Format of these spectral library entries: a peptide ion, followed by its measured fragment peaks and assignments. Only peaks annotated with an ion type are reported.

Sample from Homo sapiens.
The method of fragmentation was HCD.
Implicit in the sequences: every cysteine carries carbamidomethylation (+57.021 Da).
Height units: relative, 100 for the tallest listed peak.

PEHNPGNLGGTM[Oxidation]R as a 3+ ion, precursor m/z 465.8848
[
110.071 = 6 imm. H
175.119 = 3 y1
212.103 = 4 y3++
239.605 = 5 b4++
252.107 = 5 int. HN
260.119 = 11 y5-H2O++
269.124 = 15 y5++
288.131 = 3 b5++
308.129 = 14 b6-NH3++
316.642 = 25 b6++
325.666 = 4 y6++
364.160 = 6 b3
365.151 = 25 b7-NH3++
373.663 = 54 b7++
416.223 = 21 y4-CH4SO
421.691 = 3 b8-NH3++
423.199 = 5 y3
450.205 = 5 b9-NH3++
451.210 = 10 y9-NH3++
458.718 = 4 b9++
460.205 = 5 parent-NH3+++
460.543 = 5 parent-NH3+++ isotope
473.244 = 100 y5-CH4SO
478.201 = 40 b4
480.222 = 34 y4
520.218 = 3 y5-NH3
537.243 = 98 y5
586.329 = 17 y6-CH4SO
632.278 = 20 b6
650.324 = 16 y6
700.372 = 13 y7-CH4SO
729.293 = 6 b7-NH3
746.316 = 52 b7
764.370 = 14 y7
]
Probability: 0.99

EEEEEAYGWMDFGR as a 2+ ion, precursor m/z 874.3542
[
136.077 = 3 imm. Y
159.093 = 2 imm. W
175.120 = 6 y1
201.088 = 6 int. EA
231.100 = 12 a2
232.143 = 10 y2
241.083 = 51 b2-H2O
259.094 = 50 b2
312.122 = 6 int. EEA-H2O
330.132 = 11 int. EEA
370.127 = 37 b3-H2O
379.211 = 37 y3
388.138 = 22 b3
459.177 = 6 int. EEEA
477.216 = 2 y4-NH3
494.240 = 17 y4
499.173 = 14 b4-H2O
517.181 = 3 b4
625.281 = 31 y5
628.216 = 10 b5-H2O
646.224 = 5 b5
699.253 = 8 b6-H2O
717.265 = 2 b6
811.359 = 23 y6
868.383 = 100 y7
1031.448 = 71 y8
1102.486 = 52 y9
1231.530 = 24 y10
1360.563 = 13 y11
1489.618 = 5 y12
]
Probability: 0.99

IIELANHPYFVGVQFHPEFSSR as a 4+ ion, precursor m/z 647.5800
[
110.071 = 27 imm. H
120.081 = 27 imm. F
136.075 = 9 imm. Y
175.118 = 32 y1
199.180 = 96 a2
215.138 = 8 int. IE-CO
227.175 = 36 b2
228.133 = 20 int. VQ
233.127 = 7 int. PY-CO
243.134 = 13 int. IE
249.122 = 10 int. EF-CO
261.123 = 7 int. PY
277.117 = 10 int. EF
356.217 = 9 b3
408.189 = 7 int. PYF
430.206 = 11 y7++
496.251 = 9 y4
645.316 = 8 y16+++
645.817 = 12 y11++
707.008 = 7 y18+++
722.344 = 100 y6
744.701 = 25 y19+++
768.887 = 11 y13++
787.717 = 56 y20+++
825.409 = 20 y21+++
859.401 = 25 y7
898.940 = 51 y15++
1006.474 = 15 y8
1134.538 = 11 y9
1290.618 = 11 y11
]
Probability: 0.99